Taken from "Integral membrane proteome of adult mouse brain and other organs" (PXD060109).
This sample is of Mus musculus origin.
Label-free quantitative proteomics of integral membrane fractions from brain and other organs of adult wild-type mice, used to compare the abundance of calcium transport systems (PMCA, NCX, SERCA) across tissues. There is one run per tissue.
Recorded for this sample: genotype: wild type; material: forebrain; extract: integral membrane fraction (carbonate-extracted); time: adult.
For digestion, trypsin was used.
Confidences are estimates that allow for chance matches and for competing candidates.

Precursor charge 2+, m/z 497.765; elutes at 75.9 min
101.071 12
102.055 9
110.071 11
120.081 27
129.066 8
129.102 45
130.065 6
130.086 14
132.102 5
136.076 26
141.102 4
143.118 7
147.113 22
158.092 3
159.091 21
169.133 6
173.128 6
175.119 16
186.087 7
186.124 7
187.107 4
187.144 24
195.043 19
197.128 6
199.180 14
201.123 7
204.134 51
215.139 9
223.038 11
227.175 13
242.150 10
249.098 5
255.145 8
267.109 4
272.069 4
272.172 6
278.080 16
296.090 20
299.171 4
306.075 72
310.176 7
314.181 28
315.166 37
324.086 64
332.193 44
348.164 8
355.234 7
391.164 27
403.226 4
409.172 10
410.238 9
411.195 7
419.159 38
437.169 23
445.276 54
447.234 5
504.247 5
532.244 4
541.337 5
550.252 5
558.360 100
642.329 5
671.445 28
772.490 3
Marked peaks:
y1 147.113
y2 204.134
y3 332.193
y4 445.276
y5 558.360
y6 671.445
y7 772.490
b2 223.038
b3 324.086
b4 437.169
b5 550.252
y1-H2O 129.102
y1-NH3 130.086
y2-H2O 186.124
y2-NH3 187.107
y3-H2O 314.181
y3-NH3 315.166
y5-NH3 541.337
b3-H2O 306.075
b4-H2O 419.159
b5-H2O 532.244
a2 195.043
a3 296.090
a4 409.172
internal QG-CO 158.092
internal QG 186.087
internal TI-CO 187.144
internal TI-H2O 197.128
internal IL-CO 199.180
internal TI 215.139
internal IL 227.175
internal LQ 242.150
internal LQG 299.171
internal LLQ 355.234
Q immonium 101.071
First choice: C[Trioxidation]ATILLQGK - 85%
Protein: Sodium/potassium-transporting ATPase subunit alpha-3 (Atp1a3, Q6PIC6)
Organism: Mus musculus